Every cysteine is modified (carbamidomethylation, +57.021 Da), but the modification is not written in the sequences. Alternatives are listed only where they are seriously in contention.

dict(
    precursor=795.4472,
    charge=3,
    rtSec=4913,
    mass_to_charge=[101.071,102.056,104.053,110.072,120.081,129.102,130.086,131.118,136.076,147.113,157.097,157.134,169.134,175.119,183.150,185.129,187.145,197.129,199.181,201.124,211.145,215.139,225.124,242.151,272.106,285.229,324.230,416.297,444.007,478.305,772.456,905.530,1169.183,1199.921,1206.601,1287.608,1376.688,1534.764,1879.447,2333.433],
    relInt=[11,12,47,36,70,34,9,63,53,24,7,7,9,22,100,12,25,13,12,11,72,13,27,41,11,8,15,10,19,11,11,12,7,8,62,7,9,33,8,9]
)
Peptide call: LQPIIATLGTGIGEDFNLDKIR
Confidence: 90%
Mods: none
Calculated mass: 2383.3111 Da
Error: +3.6 ppm
Matched intensity: 33%
Source protein: DNA gyrase subunit B (gyrB, A0AA87NLT6)
Location: 472-493
Order not fixed by the main ion series: L1-Q2, P3-L8, G9-I12, G13-D15, F16-D19, K20-I21
Peaks accounted for: 101.071 (Imm-Q); 102.056 (Imm-E); 120.081 (Imm-F); 175.119 (y1); 225.124 (b2-NH3); 242.151 (b2); 324.230 (int. PII); 416.297 (y3); 905.530 (y7); 1206.601 (y10); 1534.764 (y14)

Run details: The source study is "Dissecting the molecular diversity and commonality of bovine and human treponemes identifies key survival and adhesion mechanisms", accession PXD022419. Recorded for this sample: material: cell pellet. Proteins were digested with trypsin. These spectra were measured on Q Exactive.